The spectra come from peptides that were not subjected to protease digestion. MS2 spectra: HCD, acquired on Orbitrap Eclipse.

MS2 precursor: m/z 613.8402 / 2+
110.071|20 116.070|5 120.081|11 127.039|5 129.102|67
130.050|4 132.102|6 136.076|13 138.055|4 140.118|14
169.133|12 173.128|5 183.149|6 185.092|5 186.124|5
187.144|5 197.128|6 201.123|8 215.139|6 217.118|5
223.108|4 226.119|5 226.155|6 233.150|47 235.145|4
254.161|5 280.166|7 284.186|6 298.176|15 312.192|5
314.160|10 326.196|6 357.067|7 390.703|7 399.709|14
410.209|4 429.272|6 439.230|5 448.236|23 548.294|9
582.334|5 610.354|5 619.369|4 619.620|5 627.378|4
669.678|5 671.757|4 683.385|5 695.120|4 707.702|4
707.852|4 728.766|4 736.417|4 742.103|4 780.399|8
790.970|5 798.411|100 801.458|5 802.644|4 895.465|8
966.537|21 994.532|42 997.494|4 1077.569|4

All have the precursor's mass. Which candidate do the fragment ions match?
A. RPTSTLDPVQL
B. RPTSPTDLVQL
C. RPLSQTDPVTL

Best fit: C
Totals of matched b and y ions: 3 for A, 3 for B and 12 for C.

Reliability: 99%
Fragment matches: b7 = 798.411, y2 = 233.150, b9 = 994.532, b8++ = 448.236, a9 = 966.537, int PLS = 298.176, b7++ = 399.709, int PV-CO = 169.133, b10++ = 548.294, b8 = 895.465, int LS = 201.123, b7-H2O = 780.399, int PLS-H2O = 280.166, b7-H2O++ = 390.703, y1 = 132.102, int PV = 197.128, y4 = 429.272, y2-H2O = 215.139, int LS-CO = 173.128, b5 = 582.334, b6 = 683.385, b8-H2O++ = 439.230, b2 = 254.161, b10-H2O = 1077.569